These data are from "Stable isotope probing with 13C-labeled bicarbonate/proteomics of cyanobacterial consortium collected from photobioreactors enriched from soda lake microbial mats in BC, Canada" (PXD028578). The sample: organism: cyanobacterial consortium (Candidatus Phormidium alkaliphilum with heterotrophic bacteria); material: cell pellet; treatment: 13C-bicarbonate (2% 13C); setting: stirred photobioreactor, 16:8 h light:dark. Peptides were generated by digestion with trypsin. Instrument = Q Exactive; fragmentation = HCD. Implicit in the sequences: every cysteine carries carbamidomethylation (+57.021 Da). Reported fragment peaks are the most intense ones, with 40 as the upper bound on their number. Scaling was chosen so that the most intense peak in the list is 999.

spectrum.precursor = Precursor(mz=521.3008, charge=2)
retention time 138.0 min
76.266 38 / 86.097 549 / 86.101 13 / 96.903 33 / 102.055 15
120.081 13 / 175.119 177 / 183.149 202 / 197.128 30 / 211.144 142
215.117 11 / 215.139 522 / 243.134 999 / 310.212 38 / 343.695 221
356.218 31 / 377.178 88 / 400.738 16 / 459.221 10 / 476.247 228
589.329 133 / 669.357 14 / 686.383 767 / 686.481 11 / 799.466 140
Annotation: y1 175.119 | y3 377.178 | y4 476.247 | y5 589.329 | y6 686.383 | y6^2 343.695 | y7 799.466 | b2 243.134 | b3 356.218 | y4-NH3 459.221 | y6-NH3 669.357 | a2 215.139 | internal LP-CO 183.149 | internal LP 211.144 | internal PIV 310.212 | imm(L/I) 86.097 | imm(E) 102.055
Rank 1: LELPIVSDR (prob. 99%)
Mass error: +0.4 ppm | Bonds covered: 6 of 8 | Precursor neutral mass: 1040.587 Da